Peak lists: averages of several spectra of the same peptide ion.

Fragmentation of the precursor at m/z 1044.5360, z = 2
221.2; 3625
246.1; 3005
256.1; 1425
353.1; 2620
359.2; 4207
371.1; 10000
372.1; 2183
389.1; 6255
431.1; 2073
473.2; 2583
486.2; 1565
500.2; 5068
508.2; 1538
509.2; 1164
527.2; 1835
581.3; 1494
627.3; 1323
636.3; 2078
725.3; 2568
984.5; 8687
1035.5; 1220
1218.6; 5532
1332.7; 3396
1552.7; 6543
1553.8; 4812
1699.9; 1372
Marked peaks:
246.1 → y2
359.2 → y3
984.5 → y10
1218.6 → y12
1332.7 → y13
1552.7 → y15
1699.9 → y16
389.1 → b4
527.2 → y5-H2O
725.3 → y7-H2O
371.1 → b4-H2O
508.2 → a5
1035.5 → parent-H2O++
372.1 → b4-H2O M+1
1553.8 → y15 M+1
Sequence: SSITFYGNSFIAGPTGEIVK [high]
Mods: none
Formula: C96H146N22O30
Calculated mass: 2087.0575 Da
Stretches of unproven order: S1-T4, Y6-G7, S9-F10, I11-E17, V19-K20

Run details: Sampled organism(s): Zea mays. Fragmented using HCD. Expect fragment mass errors of up to 0.5 m/z.